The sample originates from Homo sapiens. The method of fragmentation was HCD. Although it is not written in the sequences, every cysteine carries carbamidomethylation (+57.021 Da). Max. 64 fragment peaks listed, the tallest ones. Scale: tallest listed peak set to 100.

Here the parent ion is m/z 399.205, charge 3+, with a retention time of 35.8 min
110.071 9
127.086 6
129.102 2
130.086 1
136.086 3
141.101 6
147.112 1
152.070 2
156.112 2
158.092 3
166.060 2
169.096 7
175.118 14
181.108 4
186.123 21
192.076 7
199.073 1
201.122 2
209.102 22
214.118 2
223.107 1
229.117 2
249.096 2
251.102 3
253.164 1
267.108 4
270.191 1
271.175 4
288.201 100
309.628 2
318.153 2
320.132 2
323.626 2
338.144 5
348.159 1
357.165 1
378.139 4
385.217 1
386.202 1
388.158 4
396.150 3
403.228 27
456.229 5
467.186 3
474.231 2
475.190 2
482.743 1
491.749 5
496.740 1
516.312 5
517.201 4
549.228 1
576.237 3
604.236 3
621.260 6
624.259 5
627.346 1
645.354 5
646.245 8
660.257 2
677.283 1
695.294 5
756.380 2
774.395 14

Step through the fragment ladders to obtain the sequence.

The 3+ precursor ion, m/z 399.205, has neutral mass 1194.593 Da.

The y-ion series, read from the C-terminus, with a start of 19.018 (water plus a proton):
y1 175.118: +156.100 = R
y2 288.201: +113.083 = L/I
y3 403.228: +115.027 = D
y4 516.312: +113.084 = L/I
y5 645.354: +129.042 = E
y6 774.395: +129.041 = E
From: last y ion; to: whole peptide (MH+); difference: 421.21 = a stretch of undetermined residues

Sequence with mass gaps: [gap 421.21]EELDLR. Any L could be I.

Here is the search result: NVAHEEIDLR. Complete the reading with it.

NVAH accounts for the 421.21 gap (calc. 421.207).
The whole peptide comes to 1194.599 Da, against 1194.593 measured.

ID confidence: 99%
Interpreted peaks: 175.118 y1, 288.201 y2, 403.228 y3, 516.312 y4, 645.354 y5, 774.395 y6, 456.229 y7^2, 491.749 y8^2, 214.118 b2, 158.092 y1-NH3, 270.191 y2-H2O, 271.175 y2-NH3, 385.217 y3-H2O, 386.202 y3-NH3, 627.346 y5-H2O, 756.380 y6-H2O, 482.743 y8-H2O^2, 186.123 a2, 181.108 int(AH-CO), 201.122 int(ID-CO), 209.102 int(AH), 229.117 int(ID), 249.096 int(HE-H2O), 267.108 int(HE), 320.132 int(AHE-H2O), 338.144 int(AHE), 378.139 int(HEE-H2O), 396.150 int(HEE), 467.186 int(AHEE), 110.071 imm H